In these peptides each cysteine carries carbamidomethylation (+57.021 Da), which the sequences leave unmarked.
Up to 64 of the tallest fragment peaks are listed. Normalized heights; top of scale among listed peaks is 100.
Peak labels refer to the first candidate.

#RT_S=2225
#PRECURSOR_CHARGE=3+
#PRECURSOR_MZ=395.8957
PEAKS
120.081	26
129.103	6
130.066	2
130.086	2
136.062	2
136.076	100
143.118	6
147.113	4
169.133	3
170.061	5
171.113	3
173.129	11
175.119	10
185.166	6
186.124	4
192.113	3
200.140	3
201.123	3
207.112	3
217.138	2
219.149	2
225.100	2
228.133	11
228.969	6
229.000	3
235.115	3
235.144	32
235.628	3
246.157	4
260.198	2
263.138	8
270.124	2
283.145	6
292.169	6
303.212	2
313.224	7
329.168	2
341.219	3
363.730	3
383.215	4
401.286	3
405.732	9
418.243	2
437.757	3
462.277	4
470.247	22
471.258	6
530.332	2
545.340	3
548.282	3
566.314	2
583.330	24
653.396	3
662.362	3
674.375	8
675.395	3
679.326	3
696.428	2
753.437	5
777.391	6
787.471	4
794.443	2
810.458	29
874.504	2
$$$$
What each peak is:
- 136.076: imm Y
- 235.144: a_2
- 810.458: y_8
- 583.330: y_5
- 470.247: y_4
- 228.133: internal-IGG
- 173.129: internal-LS-CO
- 175.119: y_1
- 405.732: y_8²⁺
- 263.138: b_2
- 292.169: y_5²⁺
- 143.118: internal-IG-CO
- 753.437: y_7
- 462.277: y_9²⁺
- 246.157: y_2
- 383.215: y_3
- 192.113: y_3²⁺
- 171.113: internal-IG
- 341.219: internal-IGGI
- 201.123: internal-LS
- 235.628: y_4²⁺
- 225.100: internal-SH
Proposed peptide: YVIGGILSHAR 99%
Mods: none
Chemical formula: C54H88N16O14
Monoisotopic mass: 1184.6666 Da
Precursor mass error: -1.1 ppm
Explained intensity: 65%
Cleavages seen: 8 of 10
Observed mass: 1184.665 Da
Order taken from the database: Y1-V2, G5-I6

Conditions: Conditions of this sample: organism: Metallosphaera javensis; material: whole cells; treatment: none (host monoculture). enzyme=trypsin. Spectra were acquired by HCD fragmentation; the instrument was Orbitrap Exploris 480.